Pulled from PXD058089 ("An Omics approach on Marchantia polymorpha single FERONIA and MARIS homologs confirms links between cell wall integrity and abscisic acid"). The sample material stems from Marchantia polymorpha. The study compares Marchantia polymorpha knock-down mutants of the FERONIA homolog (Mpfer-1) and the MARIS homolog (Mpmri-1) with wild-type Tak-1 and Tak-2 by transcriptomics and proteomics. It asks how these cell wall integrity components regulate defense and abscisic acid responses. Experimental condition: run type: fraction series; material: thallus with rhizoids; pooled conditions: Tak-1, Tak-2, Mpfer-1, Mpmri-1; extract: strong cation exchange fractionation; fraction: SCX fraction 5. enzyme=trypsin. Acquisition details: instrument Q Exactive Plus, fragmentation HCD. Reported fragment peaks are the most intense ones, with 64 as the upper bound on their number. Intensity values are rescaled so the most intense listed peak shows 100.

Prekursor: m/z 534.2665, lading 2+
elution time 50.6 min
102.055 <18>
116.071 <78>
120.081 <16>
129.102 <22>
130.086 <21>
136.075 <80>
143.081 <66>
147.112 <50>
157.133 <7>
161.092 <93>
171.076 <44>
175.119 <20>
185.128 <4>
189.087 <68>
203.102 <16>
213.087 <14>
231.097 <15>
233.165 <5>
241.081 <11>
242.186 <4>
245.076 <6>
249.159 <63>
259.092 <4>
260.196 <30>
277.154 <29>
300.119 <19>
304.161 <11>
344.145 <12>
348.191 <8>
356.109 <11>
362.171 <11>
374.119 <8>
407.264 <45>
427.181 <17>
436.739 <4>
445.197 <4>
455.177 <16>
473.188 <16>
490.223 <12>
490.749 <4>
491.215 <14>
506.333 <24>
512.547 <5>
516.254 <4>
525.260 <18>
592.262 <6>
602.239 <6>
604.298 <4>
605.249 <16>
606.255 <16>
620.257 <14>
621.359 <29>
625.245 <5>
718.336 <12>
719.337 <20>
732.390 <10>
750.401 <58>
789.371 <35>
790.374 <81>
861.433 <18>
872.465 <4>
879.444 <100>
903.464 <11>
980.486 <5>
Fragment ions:
879.444	y7
161.092	a2
189.087	b2
750.401	y6
147.112	y1
407.264	y3
171.076	b2-H2O
260.196	y2
621.359	y5
506.333	y4
129.102	y1-H2O
130.086	y1-NH3
300.119	b3-H2O
102.055	E immonium
861.433	y7-H2O
525.260	prec-H2O^2+
120.081	F immonium
203.102	internal TE-CO
473.188	internal EEDV
231.097	internal TE
491.215	internal EDVF
213.087	internal TE-H2O
344.145	internal EDV
362.171	internal DVF
241.081	internal EE-H2O
356.109	internal EED-H2O
732.390	y6-H2O
374.119	internal EED
245.076	internal ED
980.486	y8
259.092	internal EE
242.186	y2-H2O
490.749	y8^2+
Matches:
1) STEEDVFIK 99%
Error: +0.2 ppm
Matched intensity: 56%
Bonds covered: 8 of 8